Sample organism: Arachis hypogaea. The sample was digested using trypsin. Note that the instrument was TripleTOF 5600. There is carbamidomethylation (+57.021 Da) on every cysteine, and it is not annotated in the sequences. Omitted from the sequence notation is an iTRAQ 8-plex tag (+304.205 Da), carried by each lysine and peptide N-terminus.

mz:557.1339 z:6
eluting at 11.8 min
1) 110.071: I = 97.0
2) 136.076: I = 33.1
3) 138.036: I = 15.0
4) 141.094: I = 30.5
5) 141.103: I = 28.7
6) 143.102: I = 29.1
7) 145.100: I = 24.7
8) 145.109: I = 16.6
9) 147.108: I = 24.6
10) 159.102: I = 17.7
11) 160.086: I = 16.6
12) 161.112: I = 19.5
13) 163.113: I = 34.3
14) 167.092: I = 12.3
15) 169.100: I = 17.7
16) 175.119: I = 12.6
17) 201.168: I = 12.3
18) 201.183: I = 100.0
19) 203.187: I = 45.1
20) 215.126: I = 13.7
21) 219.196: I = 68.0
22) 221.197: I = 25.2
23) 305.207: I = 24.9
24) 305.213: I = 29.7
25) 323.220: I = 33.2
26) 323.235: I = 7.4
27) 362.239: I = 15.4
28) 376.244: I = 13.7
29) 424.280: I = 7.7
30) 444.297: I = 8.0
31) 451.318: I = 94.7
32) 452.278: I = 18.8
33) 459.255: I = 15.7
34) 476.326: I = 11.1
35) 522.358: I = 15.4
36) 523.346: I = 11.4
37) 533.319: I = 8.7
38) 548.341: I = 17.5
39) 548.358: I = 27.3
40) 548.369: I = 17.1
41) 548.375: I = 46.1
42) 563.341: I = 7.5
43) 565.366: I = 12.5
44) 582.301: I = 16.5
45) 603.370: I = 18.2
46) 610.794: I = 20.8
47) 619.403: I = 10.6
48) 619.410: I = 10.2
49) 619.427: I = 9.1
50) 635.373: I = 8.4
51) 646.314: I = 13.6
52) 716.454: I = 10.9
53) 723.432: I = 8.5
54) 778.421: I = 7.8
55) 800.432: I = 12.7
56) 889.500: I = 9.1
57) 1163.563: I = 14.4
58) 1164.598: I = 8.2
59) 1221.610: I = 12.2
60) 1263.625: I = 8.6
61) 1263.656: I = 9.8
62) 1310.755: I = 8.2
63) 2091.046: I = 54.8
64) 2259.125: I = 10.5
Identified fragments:
- 451.318: y1 +K
- 548.369: y2 +P
- 459.255: b5++
- 1163.563: b7 +MN(deam)
- 610.794: b8++ +G
- 646.314: b9++ +A
- 2091.046: b13
- 2259.125: b15 +PA
- 1263.625: b18-H2O++
- 110.071: imm H
- 305.213: intact tag
Call: RTPEEMN(deam)GAHKDDPAPTSFVPK
Estimated probability: 0.85
Mods: deamidation on N7
Precursor mass error: +1.7 ppm
Explained intensity: 27%
Cleavages seen: 8 of 21
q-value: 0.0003
From protein: 2-hydroxyacyl-CoA lyase (Ahy_A05g023571, A0A445D4C8)